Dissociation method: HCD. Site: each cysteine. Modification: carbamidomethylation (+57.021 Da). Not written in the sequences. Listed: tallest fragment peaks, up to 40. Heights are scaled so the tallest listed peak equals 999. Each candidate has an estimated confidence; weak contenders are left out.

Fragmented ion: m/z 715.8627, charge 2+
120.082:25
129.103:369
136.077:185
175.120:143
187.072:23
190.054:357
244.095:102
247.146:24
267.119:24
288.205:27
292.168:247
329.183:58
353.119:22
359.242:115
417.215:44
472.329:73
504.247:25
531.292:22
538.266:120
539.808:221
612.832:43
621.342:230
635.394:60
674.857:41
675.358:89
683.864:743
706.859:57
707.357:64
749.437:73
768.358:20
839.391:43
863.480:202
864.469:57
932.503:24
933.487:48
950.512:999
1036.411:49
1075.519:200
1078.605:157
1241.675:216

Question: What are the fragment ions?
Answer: 175.120 [y1 +R], 288.205 [y2 +L], 359.242 [y3 +A], 472.329 [y4 +L], 635.394 [y5 +Y], 749.437 [y6 +N], 863.480 [y7 +N], 950.512 [y8 +S], 1078.605 [y9 +K], 539.808 [y9^2+], 1241.675 [y10 +Y], 621.342 [y10^2+], 190.054 [b1 +[Acetyl]-M[Oxidation]], 353.119 [b2 +Y], 932.503 [y8-H2O], 933.487 [y8-NH3], 531.292 [y9-NH3^2+], 612.832 [y10-NH3^2+], 417.215 [b3-CH4SO], 504.247 [b4-CH4SO], 683.864 [p-CH4SO^2+], 706.859 [p-H2O^2+], 707.357 [p-NH3^2+], 292.168 [int(YK)], 136.077 [immonium Y]

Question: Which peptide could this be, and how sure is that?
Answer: [Acetyl]-M[Oxidation]YKSNNYLALR
Conf.: near certain, 99%

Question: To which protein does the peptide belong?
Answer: Thrombospondin type-1 domain-containing protein 4 (THSD4, Q6ZMP0), residues 445 to 455.

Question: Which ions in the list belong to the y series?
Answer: y1, y2, y3, y4, y5, y6, y7, y8, y9 and y10.

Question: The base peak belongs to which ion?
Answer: m/z 950.512 represents y8, namely the last 8 residues (SNNYLALR), charge 1+.

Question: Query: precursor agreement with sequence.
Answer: Using the theoretical m/z of 715.8585, one obtains an error of +5.9 ppm.